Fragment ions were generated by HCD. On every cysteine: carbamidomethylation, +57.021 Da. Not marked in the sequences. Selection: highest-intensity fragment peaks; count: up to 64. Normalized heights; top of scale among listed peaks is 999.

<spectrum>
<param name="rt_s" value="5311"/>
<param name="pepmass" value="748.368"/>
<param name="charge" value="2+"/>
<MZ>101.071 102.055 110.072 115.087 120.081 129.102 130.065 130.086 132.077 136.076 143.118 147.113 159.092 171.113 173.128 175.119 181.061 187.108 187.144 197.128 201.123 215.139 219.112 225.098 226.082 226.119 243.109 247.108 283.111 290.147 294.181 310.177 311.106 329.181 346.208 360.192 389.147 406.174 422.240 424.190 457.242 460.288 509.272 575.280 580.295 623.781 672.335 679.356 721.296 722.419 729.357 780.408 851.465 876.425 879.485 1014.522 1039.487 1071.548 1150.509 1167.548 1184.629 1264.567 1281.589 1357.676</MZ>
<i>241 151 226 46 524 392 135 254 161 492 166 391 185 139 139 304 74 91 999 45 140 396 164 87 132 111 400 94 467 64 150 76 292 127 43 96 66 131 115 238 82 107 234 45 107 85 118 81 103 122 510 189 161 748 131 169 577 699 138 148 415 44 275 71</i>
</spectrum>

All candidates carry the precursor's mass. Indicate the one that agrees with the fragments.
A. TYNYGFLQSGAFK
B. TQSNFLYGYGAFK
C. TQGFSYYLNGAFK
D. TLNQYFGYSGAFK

Best fit: D
How many b and y ions does each candidate match? 4 for A, 3 for B, 3 for C and 13 for D.

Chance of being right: 99%
Ions assigned: {"y1": 147.113, "y2": 294.181, "y4": 422.240, "y5": 509.272, "y6": 672.335, "y7": 729.357, "y8": 876.425, "y9": 1039.487, "y10": 1167.548, "y11": 1281.589, "b2": 215.139, "b3": 329.181, "b4": 457.242, "y1-H2O": 129.102, "y1-NH3": 130.086, "y11-NH3": 1264.567, "b2-H2O": 197.128, "a2": 187.144, "internal AF": 219.112, "internal NQ": 243.109, "internal NQY": 406.174, "immonium Q": 101.071, "immonium F": 120.081, "immonium Y": 136.076}